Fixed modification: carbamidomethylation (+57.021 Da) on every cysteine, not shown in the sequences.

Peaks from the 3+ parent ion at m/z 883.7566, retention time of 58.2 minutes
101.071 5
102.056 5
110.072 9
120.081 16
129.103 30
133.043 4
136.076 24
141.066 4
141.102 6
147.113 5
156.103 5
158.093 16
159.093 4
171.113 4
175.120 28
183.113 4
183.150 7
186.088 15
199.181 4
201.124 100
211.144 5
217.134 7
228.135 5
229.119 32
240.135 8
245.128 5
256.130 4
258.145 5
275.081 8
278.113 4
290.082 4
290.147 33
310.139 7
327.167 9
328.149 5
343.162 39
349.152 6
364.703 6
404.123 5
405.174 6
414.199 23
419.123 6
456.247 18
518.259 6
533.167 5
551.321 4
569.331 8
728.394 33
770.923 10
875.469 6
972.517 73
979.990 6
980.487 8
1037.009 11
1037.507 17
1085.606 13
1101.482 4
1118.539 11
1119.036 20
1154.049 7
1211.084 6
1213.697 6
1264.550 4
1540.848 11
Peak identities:
ion	m/z
a2	201.124
y8	972.517
b3	343.162
y6	728.394
y2	290.147
b2	229.119
y1	175.120
immonium Y	136.076
b4	414.199
y18^2 M+1	1119.036
PTEK internal	456.247
y17^2 M+1	1037.507
y1-NH3	158.093
immonium F	120.081
NA internal	186.088
y9	1085.606
y18^2	1118.539
y13	1540.848
y17^2	1037.009
y13^2	770.923
EK-H2O internal	240.135
PTEKL internal	569.331
y16^2 M+1	980.487
NC internal	275.081
EPT-H2O internal	310.139
PF-CO internal	217.134
y19^2	1154.049
LP-CO internal	183.150
y4	518.259
NAY internal	349.152
y10	1213.697
y20^2	1211.084
y16^2	979.990
y3	405.174
y6^2	364.703
CEE internal	419.123
y7	875.469
EPT internal	328.149
NCE internal	404.123
EK internal	258.145
IN internal	228.135
immonium E	102.056
LP internal	211.144
NCEE internal	533.167
PF internal	245.128
immonium C(cam)	133.043
CE internal	290.082
YN internal	278.113
Putative IDs:
1) DINAYNCEEPTEKLPFPIIDDR (confident, 99%)
Molecular formula: C116H177N29O40S
Precursor mass error: +1.9 ppm
Explained intensity: 87%
Cleavages seen: 15 of 21
Protein match: Peroxiredoxin-6 (PRDX6, P30041)
Neutral mass: 2648.248 Da

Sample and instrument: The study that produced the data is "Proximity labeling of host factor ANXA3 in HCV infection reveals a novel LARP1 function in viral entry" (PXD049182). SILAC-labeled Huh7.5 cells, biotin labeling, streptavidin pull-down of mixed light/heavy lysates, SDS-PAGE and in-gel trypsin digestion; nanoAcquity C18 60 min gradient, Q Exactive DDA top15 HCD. Recorded for this sample: organism: Homo sapiens; hepatitis C virus; strain: Huh7.5; material: cell lysate streptavidin pull-down; extract: biotinylated proteins, streptavidin enrichment, in-gel trypsin digest. enzyme=trypsin. These are HCD spectra acquired on Q Exactive.